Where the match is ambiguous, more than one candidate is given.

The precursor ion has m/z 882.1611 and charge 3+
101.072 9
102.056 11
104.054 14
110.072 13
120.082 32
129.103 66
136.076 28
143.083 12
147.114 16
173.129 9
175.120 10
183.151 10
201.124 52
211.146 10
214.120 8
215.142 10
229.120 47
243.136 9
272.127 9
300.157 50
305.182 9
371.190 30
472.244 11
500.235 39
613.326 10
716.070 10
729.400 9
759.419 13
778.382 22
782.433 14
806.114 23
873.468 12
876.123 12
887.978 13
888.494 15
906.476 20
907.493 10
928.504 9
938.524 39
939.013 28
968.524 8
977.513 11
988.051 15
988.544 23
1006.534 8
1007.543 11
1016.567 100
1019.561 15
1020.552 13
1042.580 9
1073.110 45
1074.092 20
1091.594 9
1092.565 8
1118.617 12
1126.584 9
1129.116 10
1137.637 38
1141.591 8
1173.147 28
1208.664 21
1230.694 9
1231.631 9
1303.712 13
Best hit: DLAAELGVTTKELGQVLKDMNISAK (prob. 0.90)
Precursor mass error: +17.4 ppm; Bond coverage: 14 of 24; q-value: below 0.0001; Precursor neutral mass: 2643.461 Da; Residues whose order the peaks leave open: D1-L2, T9-L13, G14-Q15, D19-I22, S23-A24
Annotation:
101.072 9 imm(Q)
102.056 11 imm(E)
104.054 14 imm(M)
110.072 13 n/a
120.082 32 n/a
129.103 66 y1-H2O
136.076 28 n/a
143.083 12 internal AA
147.114 16 y1
173.129 9 n/a
175.120 10 n/a
183.151 10 n/a
201.124 52 a2
211.146 10 n/a
214.120 8 n/a
215.142 10 internal EL-CO
229.120 47 b2
243.136 9 internal EL
272.127 9 internal AAE
300.157 50 b3
305.182 9 y3
371.190 30 b4
472.244 11 a5
500.235 39 b5
613.326 10 b6
716.070 10 n/a
729.400 9 n/a
759.419 13 n/a
778.382 22 y7
782.433 14 y22³⁺
806.114 23 y23³⁺
873.468 12 n/a
876.123 12 n/a
887.978 13 n/a
888.494 15 n/a
906.476 20 y8
907.493 10 n/a
928.504 9 n/a
938.524 39 y17²⁺
939.013 28 n/a
968.524 8 n/a
977.513 11 n/a
988.051 15 y18²⁺
988.544 23 y18²⁺ 13C
1006.534 8 n/a
1007.543 11 n/a
1016.567 100 y19²⁺
1019.561 15 y9
1020.552 13 n/a
1042.580 9 n/a
1073.110 45 y20²⁺
1074.092 20 n/a
1091.594 9 n/a
1092.565 8 n/a
1118.617 12 y10
1126.584 9 n/a
1129.116 10 y21-NH3²⁺
1137.637 38 y21²⁺
1141.591 8 n/a
1173.147 28 y22²⁺
1208.664 21 y23²⁺
1230.694 9 n/a
1231.631 9 n/a
1303.712 13 y12

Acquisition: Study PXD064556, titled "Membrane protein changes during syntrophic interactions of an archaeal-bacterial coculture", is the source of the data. Species in the dataset: Nitratidesulfovibrio vulgaris str. Hildenborough and Methanococcus maripaludis S2. Protease for the digest: trypsin. Fragmentation: HCD; instrument: Orbitrap Exploris 480.